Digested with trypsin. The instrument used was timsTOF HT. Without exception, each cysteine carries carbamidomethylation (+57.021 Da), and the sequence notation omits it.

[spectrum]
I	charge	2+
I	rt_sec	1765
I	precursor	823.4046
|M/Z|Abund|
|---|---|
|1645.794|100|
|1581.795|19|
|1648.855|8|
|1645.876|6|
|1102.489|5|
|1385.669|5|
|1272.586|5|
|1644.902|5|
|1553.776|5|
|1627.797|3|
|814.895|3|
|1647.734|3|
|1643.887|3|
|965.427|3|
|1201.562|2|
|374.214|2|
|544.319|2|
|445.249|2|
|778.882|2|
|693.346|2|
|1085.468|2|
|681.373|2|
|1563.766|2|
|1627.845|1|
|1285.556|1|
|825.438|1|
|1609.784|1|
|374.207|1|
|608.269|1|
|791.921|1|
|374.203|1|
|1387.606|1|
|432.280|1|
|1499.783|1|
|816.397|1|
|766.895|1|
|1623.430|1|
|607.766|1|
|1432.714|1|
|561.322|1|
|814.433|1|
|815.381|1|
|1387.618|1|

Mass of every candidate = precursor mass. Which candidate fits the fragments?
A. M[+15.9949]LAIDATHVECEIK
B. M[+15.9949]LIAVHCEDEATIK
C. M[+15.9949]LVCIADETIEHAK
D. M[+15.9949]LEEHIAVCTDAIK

M[+15.9949]LIAVHCEDEATIK, choice B.

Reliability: 0.99
Fragment annotation:
b3+: 374.214
y4+: 432.280
b4+: 445.249
b5+: 544.319
y5+: 561.322
b10++: 607.766
b10++ iso1: 608.269
b6+: 681.373
y12++: 693.346
precursor-NH3++: 814.895
y8+: 965.427
b9+: 1085.468
y9+: 1102.489
y10+: 1201.562
y11+: 1272.586
b11+: 1285.556
y12+: 1385.669
precursor+: 1645.794